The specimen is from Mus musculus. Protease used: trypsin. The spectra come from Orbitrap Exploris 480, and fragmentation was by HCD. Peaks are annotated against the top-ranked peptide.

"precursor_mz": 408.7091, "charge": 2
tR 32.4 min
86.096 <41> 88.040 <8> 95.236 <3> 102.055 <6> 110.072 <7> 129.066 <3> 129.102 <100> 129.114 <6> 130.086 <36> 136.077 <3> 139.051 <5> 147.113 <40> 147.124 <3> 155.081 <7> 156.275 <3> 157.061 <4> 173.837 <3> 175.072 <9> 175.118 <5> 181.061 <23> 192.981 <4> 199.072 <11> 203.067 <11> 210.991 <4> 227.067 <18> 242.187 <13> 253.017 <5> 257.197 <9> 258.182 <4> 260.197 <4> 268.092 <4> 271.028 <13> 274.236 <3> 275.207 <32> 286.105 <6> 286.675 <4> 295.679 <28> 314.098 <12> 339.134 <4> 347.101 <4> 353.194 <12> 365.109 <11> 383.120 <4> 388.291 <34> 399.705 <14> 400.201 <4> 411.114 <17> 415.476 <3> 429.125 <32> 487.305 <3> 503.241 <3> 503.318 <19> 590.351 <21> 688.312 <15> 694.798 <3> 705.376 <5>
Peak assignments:
  86.096 imm L/I
  88.040 imm D
  129.102 y1-H2O
  130.086 y1-NH3
  147.113 y1
  199.072 a2
  227.067 b2
  257.197 y2-H2O
  258.182 y2-NH3
  275.207 y2
  286.675 y5-H2O^2+
  295.679 y5^2+
  353.194 y6^2+
  399.705 prec-H2O^2+
  590.351 y5
  705.376 y6
Potential peptides:
1. [Gln->pyro-Glu]-QDISDKK (prob. 0.90)
Chemical formula: C34H57N9O14
Monoisotopic mass: 815.4025 Da
Cleavages seen: 4 of 6
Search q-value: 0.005
Source protein: Calcium-binding protein 39 (Cab39, Q06138)
Protein positions: 29-35
Taxon: Mus musculus
Observed mass: 815.404 Da
Order taken from the database: I3-D5